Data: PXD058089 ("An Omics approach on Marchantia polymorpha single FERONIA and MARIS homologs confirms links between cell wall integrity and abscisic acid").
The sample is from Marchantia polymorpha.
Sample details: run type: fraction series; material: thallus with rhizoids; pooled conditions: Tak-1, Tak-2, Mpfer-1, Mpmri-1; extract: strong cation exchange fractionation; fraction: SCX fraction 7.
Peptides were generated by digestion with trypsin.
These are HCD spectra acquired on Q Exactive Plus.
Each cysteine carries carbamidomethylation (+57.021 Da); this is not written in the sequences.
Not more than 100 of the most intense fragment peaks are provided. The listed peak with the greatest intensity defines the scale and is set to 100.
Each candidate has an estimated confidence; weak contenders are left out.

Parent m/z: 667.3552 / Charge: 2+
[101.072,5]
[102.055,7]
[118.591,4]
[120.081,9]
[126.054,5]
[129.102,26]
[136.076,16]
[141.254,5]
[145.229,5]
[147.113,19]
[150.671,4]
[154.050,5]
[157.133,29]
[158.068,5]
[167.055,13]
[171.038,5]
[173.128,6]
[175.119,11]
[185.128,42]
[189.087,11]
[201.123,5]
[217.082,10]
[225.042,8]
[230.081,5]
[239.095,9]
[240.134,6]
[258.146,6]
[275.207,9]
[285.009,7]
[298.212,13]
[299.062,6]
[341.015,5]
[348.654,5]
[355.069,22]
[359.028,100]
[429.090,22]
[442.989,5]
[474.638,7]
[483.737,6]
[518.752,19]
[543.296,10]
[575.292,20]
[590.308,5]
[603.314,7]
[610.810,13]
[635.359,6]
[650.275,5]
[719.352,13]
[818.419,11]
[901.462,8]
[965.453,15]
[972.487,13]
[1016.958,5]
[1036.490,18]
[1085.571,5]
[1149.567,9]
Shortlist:
1. IALAM[+15.9949]VEDAEKK	near certain, 99%
Chemical formula: C57H100N14O20S | Mass error: -0.0 ppm | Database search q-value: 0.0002 | Protein match: Cysteine synthase (AXG93_1913s1090, A0A176WIG9) | Residues whose order the peaks leave open: D8-E10
Peak annotations:
ion	m/z
b2	185.128
a2	157.133
y1-H2O	129.102
y10 2+	575.292
y1	147.113
y9 2+	518.752
y9	1036.490
y8	965.453
y6	719.352
b3	298.212
y11 2+	610.810
y7	818.419
y10-CH4SO 2+	543.296
y10	1149.567
y2	275.207
y8-CH4SO	901.462
immonium E	102.055
y5	590.308